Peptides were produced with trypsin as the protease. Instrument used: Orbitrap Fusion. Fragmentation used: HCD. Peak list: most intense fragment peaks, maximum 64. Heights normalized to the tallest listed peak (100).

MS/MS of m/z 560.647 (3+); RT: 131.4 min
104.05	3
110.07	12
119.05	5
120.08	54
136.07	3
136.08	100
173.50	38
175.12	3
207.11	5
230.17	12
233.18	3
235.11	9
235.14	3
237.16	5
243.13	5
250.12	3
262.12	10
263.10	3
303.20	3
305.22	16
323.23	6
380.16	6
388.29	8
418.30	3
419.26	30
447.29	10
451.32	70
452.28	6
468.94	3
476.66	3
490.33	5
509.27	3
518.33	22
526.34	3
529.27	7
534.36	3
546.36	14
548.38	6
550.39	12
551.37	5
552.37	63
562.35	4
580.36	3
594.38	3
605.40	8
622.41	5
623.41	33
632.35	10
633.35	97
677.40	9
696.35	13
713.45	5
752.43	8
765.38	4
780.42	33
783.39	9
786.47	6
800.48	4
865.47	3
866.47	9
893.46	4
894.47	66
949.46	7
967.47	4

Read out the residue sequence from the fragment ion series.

The neutral mass of the precursor (m/z 560.647, 3+) is 1678.919 Da.

Starting from water plus a proton (19.018), the y series reads from the C-terminus:
y1 451.32: +432.30 = K(+304.21)
y2 552.37: +101.05 = T
y3 623.41: +71.04 = A
y4 786.47: +163.06 = Y
Interval from the last y ion to the full peptide (MH+): 893.46 = residues not identified by this step

b ions, from the N-terminus, starting at a proton (1.007):
b1 419.26: +418.25 = N with the terminal +304.21
b2 518.33: +99.07 = V
b3 633.35: +115.02 = D
b4 780.42: +147.07 = F
b5 894.47: +114.05 = N

We match the spectrum to (tmtpro)-NVDFNYATK(tmtpro), calculated mass 1678.918 Da.

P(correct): 99%
Labelled peaks: 120.08 [imm F], 136.08 [imm Y], 207.11 [YA-CO internal], 235.11 [YA internal], 262.12 [FN internal], 263.10 [DF internal], 303.20 [y3-H2O^2], 305.22 [intact tag], 419.26 [b1], 451.32 [y1], 490.33 [a2], 518.33 [b2], 534.36 [y2-H2O], 552.37 [y2], 605.40 [y3-H2O], 623.41 [y3], 633.35 [b3], 752.43 [a4], 780.42 [b4], 786.47 [y4], 866.47 [a5], 894.47 [b5]